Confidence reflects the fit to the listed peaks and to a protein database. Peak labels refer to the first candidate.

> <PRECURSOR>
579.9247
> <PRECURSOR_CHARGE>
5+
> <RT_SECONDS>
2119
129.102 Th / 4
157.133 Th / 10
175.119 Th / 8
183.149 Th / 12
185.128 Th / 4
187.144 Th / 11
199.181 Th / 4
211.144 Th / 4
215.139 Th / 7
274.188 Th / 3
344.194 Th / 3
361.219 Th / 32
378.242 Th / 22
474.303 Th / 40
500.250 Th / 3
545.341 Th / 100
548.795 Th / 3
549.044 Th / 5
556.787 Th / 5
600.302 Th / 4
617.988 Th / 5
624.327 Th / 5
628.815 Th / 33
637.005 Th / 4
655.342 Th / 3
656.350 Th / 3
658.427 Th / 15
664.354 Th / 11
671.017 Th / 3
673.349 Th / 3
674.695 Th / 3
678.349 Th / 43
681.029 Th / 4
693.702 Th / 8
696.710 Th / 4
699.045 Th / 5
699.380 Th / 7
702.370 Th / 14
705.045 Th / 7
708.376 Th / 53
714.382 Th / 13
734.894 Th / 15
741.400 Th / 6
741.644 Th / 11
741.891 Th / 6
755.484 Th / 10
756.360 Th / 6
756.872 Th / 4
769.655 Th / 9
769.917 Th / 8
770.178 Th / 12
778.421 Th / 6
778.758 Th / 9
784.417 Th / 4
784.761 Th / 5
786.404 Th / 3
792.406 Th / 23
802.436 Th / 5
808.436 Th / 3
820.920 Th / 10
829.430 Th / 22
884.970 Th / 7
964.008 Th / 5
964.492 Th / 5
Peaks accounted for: [(175.119, "y1+ +R"), (274.188, "y2+ +V"), (361.219, "y3+ +S"), (474.303, "y4+ +I"), (545.341, "y5+ +A"), (658.427, "y6+ +I"), (755.484, "y7+ +P"), (378.242, "y7++"), (500.250, "b8++"), (556.787, "b9++ +L"), (600.302, "b10++ +S"), (628.815, "b11++ +G"), (678.349, "b12++ +V"), (734.894, "b13++ +L"), (792.406, "b14++ +D"), (820.920, "b15++ +G"), (884.970, "b16++ +K"), (714.382, "b20+++"), (784.417, "b22+++ +PI"), (344.194, "y3-NH3+"), (157.133, "int(IA-CO)"), (183.149, "int(PI-CO)"), (185.128, "int(IA)"), (187.144, "int(TL-CO)"), (211.144, "int(PI)"), (215.139, "int(TL)")]
Call: REEDRAEILSGVLDGKTLGTPIAISVR
ID confidence: confident, 99%
Theoretical neutral mass: 2894.5825 Da
Share of listed intensity explained: 61%
Cleavages seen: 16 of 26
From protein: Chorismate synthase (aroC, B2UNJ5)
Position in protein: 59-85
Organism: Akkermansia muciniphila
Order taken from the database: R1-I8, T17-T20

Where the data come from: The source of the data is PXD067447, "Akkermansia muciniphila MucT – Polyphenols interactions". The biological source of the sample is Akkermansia muciniphila ATCC BAA-835. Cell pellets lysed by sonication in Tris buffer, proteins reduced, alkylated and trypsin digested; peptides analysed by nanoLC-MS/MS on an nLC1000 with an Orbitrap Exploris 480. Sample details: strain: MucT (ATCC BAA-835); material: cells; medium: basal medium; treatment: vehicle control; time: 12 h. Digestion of the proteins employed trypsin. The instrument was Orbitrap Exploris 480, and the fragmentation method was HCD.